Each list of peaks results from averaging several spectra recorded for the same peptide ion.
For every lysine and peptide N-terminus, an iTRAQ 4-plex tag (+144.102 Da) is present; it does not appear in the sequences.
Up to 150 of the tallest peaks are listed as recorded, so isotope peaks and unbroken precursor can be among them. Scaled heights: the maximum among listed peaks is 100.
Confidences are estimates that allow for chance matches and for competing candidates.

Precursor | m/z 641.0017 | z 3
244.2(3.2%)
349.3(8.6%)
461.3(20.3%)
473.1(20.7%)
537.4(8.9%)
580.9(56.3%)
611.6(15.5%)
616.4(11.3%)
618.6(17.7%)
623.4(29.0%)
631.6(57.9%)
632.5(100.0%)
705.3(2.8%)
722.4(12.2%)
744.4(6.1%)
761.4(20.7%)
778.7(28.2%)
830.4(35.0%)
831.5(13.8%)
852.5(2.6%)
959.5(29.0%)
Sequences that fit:
1. VNPIDFENSEGNLGK, 0.90
Modified residues: only the fixed ones
Molecular formula: C78[13C]6H133N21[15N]2O28
Share of listed intensity explained: 64%
Residues whose order the peaks leave open: N2-F6, N8-S9, G11-N12, L13-K15
Marked peaks: [(244.2, "b1"), (461.3, "y3"), (537.4, "b8(2+) or y9-18(2+)"), (580.9, "b9(2+)"), (632.5, "y5"), (744.4, "y6-17"), (761.4, "y6"), (778.7, "b13-18(2+)"), (830.4, "b6"), (831.5, "b6 isotope"), (959.5, "b7")]

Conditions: This one is from Arabidopsis thaliana. The method of fragmentation was CID. Fragment m/z values are accurate only to about 0.5.